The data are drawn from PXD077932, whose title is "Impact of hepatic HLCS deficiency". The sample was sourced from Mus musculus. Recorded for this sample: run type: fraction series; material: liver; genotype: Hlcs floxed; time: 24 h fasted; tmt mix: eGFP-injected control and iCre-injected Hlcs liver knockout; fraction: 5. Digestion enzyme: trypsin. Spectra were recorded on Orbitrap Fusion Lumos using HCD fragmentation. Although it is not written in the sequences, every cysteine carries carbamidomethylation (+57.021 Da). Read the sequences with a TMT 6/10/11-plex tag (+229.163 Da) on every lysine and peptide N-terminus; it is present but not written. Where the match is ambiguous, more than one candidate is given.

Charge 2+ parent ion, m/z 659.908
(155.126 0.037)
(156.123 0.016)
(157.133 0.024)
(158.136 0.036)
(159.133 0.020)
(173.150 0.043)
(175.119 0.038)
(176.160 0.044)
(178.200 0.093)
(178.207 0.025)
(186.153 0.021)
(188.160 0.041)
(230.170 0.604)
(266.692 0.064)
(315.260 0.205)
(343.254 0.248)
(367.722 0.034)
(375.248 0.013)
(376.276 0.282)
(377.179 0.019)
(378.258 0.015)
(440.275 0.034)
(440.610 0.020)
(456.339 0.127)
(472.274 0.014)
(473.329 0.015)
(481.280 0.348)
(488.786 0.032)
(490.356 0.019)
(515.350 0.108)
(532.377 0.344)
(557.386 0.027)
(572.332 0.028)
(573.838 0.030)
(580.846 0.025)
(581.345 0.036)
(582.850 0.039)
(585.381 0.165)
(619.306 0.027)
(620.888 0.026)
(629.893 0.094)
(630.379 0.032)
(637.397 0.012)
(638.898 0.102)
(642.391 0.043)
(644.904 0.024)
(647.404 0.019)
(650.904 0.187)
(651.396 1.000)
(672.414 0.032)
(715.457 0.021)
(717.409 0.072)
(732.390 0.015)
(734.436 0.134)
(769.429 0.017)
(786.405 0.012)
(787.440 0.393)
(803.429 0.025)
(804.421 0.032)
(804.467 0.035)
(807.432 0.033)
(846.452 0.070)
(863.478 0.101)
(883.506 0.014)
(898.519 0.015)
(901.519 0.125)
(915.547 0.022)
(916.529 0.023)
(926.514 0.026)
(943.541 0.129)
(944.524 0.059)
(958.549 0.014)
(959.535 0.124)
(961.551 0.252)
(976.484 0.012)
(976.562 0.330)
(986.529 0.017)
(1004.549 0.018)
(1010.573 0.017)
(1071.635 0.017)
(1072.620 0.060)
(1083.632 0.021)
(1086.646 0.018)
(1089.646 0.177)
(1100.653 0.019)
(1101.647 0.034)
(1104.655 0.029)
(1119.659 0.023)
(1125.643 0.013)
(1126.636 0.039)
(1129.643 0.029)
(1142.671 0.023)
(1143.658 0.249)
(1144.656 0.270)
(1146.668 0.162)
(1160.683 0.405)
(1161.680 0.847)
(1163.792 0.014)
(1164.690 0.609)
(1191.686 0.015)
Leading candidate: ILESDRK
Probability correct: 99%
Elemental formula: C52[13C]8H105N13[15N]2O17
Calculated monoisotopic mass: 1317.8022 Da
Explained intensity: 48%
Species: Mus musculus
Observed mass: 1317.801 Da
Explained peaks: 230.170 is whole tag; 315.260 is a1; 343.254 is b1; 367.722 is y4++; 376.276 is y1; 456.339 is b2; 472.274 is b6++; 488.786 is y6++; 515.350 is y2-NH3; 532.377 is y2; 557.386 is a3; 585.381 is b3; 630.379 is y3-NH3; 647.404 is y3; 650.904 is precursor-H2O++; 651.396 is precursor-NH3++; 672.414 is b4; 717.409 is y4-NH3; 734.436 is y4; 769.429 is b5-H2O; 787.440 is b5; 846.452 is y5-NH3; 863.478 is y5; 915.547 is a6; 926.514 is b6-NH3; 943.541 is b6; 958.549 is y6-H2O; 959.535 is y6-NH3; 976.562 is y6